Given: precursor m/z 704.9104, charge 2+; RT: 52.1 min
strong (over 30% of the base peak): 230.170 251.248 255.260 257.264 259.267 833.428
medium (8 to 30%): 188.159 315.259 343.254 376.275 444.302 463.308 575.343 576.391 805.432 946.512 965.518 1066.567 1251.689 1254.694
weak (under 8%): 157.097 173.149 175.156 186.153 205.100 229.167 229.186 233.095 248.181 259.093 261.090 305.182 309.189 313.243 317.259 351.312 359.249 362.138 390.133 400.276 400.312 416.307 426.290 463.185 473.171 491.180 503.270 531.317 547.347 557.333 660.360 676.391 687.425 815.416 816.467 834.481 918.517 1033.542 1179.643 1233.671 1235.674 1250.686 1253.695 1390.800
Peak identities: 376.28 = y1, 463.31 = y2, 576.39 = y3, 834.48 = y5, 965.52 = y6, 1066.57 = y7, 343.25 = b1, 444.30 = b2, 575.34 = b3, 833.43 = b5, 946.51 = b6, 1033.54 = b7, 359.25 = y1-NH3, 687.43 = y4-H2O, 816.47 = y5-H2O, 426.29 = b2-H2O, 557.33 = b3-H2O, 815.42 = b5-H2O, 315.26 = a1, 416.31 = a2, 547.35 = a3, 805.43 = a5, 918.52 = a6, 362.14 = internal-TME, 390.13 = internal-MEE, 491.18 = internal-TMEE, 230.17 = whole tag
First choice: (tmt)-LTMEEISK(tmt) 99%
Elemental formula: C56[13C]8H111N11[15N]2O19S | Theoretical neutral mass: 1407.8049 Da | Mass error: +1.0 ppm | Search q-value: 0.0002

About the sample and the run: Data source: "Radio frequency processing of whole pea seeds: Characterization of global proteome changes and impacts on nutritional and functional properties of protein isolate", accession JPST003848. In terms of species, the sample is from Lathyrus oleraceus subsp. oleraceus. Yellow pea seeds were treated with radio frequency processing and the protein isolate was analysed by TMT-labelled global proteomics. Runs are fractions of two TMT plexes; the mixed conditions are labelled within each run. Sample details: material: seed protein isolate. The peptides come from proteins digested with trypsin. The peptides were measured on Q Exactive.